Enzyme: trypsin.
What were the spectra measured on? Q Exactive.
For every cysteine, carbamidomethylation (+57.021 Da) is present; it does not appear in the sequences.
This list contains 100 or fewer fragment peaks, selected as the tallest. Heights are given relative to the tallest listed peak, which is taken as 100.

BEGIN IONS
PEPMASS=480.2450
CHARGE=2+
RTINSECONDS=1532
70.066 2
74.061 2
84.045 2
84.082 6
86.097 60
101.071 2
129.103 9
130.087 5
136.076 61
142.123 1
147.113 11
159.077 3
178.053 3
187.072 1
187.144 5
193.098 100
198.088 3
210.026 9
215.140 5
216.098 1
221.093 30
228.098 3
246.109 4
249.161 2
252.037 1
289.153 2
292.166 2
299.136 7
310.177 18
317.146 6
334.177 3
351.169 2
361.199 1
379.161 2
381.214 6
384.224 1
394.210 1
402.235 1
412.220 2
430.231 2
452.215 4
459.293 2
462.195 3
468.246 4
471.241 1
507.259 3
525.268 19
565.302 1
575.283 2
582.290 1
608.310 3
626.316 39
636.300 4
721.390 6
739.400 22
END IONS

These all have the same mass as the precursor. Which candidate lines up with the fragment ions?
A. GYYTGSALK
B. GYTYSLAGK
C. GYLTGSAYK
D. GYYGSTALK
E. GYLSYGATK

Option C: GYLTGSAYK. Matched b and y ions per candidate: 3 for A, 3 for B, 9 for C, 3 for D and 5 for E.

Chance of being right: 0.99
Identified fragments: Imm-T at 74.061, Imm-K-NH3 at 84.082, Imm-L/I at 86.097, y1-H2O+ at 129.103, y1-NH3+ at 130.087, Imm-Y at 136.076, y1+ at 147.113, int. TG at 159.077, int. LT-CO at 187.144, a2+ at 193.098, int. GSA-H2O at 198.088, int. LT at 215.140, int. GSA at 216.098, b2+ at 221.093, int. TGS-H2O at 228.098, int. TGS at 246.109, y2-H2O+ at 292.166, y2+ at 310.177, int. TGSA at 317.146, b3+ at 334.177, y7-H2O++ at 361.199, int. GSAY at 379.161, y3+ at 381.214, y4+ at 468.246, p-H2O++ at 471.241, y5-H2O+ at 507.259, y5+ at 525.268, y6-H2O+ at 608.310, y6+ at 626.316, y7-H2O+ at 721.390, y7+ at 739.400